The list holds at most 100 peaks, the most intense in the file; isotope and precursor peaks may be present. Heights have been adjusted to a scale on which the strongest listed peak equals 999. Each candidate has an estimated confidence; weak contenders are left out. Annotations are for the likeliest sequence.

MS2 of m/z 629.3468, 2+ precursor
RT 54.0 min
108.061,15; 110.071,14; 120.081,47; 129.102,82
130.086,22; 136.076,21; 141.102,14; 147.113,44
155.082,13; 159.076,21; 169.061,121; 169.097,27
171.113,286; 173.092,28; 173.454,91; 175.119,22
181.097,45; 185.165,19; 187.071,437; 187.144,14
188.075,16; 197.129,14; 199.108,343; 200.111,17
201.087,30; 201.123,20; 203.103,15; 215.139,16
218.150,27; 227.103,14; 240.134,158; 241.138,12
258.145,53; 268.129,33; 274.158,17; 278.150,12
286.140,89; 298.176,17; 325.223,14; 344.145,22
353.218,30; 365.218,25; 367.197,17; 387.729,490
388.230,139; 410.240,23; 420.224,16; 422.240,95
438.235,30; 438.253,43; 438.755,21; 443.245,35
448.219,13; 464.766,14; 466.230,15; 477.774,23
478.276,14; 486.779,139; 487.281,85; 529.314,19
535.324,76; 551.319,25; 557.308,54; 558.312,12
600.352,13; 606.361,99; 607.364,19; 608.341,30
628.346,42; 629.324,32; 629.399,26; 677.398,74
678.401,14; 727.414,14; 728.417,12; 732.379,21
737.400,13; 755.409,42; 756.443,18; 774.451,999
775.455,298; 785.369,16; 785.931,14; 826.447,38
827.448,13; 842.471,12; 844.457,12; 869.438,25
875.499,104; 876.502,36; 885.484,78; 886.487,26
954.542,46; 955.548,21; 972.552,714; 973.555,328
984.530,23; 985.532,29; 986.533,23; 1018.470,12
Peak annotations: 147.113 -> y1, 218.150 -> y2, 365.218 -> y3, 422.240 -> y4, 535.324 -> y5, 606.361 -> y6, 677.398 -> y7, 774.451 -> y8, 387.729 -> y8^2+, 875.499 -> y9, 438.253 -> y9^2+, 972.552 -> y10, 486.779 -> y10^2+, 187.071 -> b2, 286.140 -> b3, 129.102 -> y1-H2O, 130.086 -> y1-NH3, 201.123 -> y2-NH3, 954.542 -> y10-H2O, 477.774 -> y10-H2O^2+, 169.061 -> b2-H2O, 268.129 -> b3-H2O, 466.230 -> b5-H2O, 159.076 -> a2, 258.145 -> a3, 141.102 -> int. PA-CO, 169.097 -> int. PA, 171.113 -> int. LG, 181.097 -> int. PT-H2O, 197.129 -> int. VP, 199.108 -> int. PT, 240.134 -> int. PAA, 298.176 -> int. VPT, 353.218 -> int. PAAL, 367.197 -> int. PTPA, 410.240 -> int. PAALG, 438.235 -> int. PTPAA, 551.319 -> int. PTPAAL, 557.308 -> int. PAALGF, 120.081 -> immonium F, 188.075 -> b2 isotope, 200.111 -> int. PT isotope, 241.138 -> int. PAA isotope, 388.230 -> y8^2+ isotope, 438.755 -> y9^2+ isotope, 478.276 -> y10-H2O^2+ isotope, 487.281 -> y10^2+ isotope, 558.312 -> int. PAALGF isotope, 607.364 -> y6 isotope, 678.401 -> y7 isotope, 775.455 -> y8 isotope, 876.502 -> y9 isotope, 955.548 -> y10-H2O isotope, 973.555 -> y10 isotope
Leading candidate: EGVPTPAALGFAK
Est. probability: 0.99
PTMs: none
Monoisotopic mass: 1256.6765 Da
Bond coverage: 11 of 12
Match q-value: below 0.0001
Protein match: Glycine--tRNA ligase beta subunit (glyS, A0AA86AMJ0)
Location: 81-93
Organism: Sulfurospirillum multivorans
Measured neutral mass: 1256.679 Da

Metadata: Organisms in this study: Sulfurospirillum multivorans and Sulfurospirillum cavolei NBRC 109482. The sample: material: cells; extract: crude extract, short SDS gel cleanup. Proteins were subjected to digestion with trypsin. Which instrument and fragmentation? Orbitrap Fusion and HCD.